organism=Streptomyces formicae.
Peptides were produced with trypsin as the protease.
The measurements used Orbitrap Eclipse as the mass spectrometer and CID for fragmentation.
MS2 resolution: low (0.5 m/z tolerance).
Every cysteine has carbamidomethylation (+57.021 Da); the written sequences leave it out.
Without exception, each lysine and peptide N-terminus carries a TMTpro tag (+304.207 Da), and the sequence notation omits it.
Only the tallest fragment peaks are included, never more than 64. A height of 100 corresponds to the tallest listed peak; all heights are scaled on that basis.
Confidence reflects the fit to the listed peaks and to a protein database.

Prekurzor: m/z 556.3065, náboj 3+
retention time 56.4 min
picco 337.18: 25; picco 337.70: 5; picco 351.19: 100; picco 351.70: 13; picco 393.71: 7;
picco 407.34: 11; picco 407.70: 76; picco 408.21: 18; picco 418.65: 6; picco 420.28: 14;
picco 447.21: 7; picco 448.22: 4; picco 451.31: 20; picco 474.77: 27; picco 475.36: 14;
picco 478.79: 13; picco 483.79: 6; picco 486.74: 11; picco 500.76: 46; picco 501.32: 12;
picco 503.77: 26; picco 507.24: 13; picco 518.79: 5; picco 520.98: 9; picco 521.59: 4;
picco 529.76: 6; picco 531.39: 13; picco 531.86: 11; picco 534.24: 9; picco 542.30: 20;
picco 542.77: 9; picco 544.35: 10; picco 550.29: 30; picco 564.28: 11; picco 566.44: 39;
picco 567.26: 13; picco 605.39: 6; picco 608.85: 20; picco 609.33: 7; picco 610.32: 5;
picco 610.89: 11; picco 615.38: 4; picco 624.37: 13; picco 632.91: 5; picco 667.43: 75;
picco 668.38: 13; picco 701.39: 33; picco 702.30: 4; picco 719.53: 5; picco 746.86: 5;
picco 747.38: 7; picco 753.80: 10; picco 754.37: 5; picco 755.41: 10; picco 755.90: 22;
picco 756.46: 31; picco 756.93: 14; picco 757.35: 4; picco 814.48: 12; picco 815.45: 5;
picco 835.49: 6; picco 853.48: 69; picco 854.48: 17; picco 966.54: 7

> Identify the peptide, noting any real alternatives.
DSGHIWTDK, very strong

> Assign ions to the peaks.
y(1) (451.31), y(2) (566.44), y(3) (667.43), y(4) (853.48), y(5) (966.54), y(5)++ (483.79), y(8)++ (624.37), b(1) (420.28), b(2) (507.24), b(3) (564.28), b(4) (701.39), b(4)++ (351.19), b(5) (814.48), b(5)++ (407.70), b(6)++ (500.76), b(8)++ (608.85), y(4)-H2O (835.49), y(8)-H2O++ (615.38), b(7)-H2O++ (542.30), precursor-H2O+++ (550.29), y(2) M+1 (567.26), y(3) M+1 (668.38), b(4) M+1 (702.30), b(5) M+1 (815.45), y(4) M+1 (854.48)

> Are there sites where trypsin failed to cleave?
No.

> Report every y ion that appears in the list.
y1, y2, y3, y4, y5 and y8.

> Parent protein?
Dihydrolipoamide dehydrogenase (KY5_5052, A0A291QE33), residues 304 to 312.

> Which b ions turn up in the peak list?
b1, b2, b3, b4, b5, b6 and b8.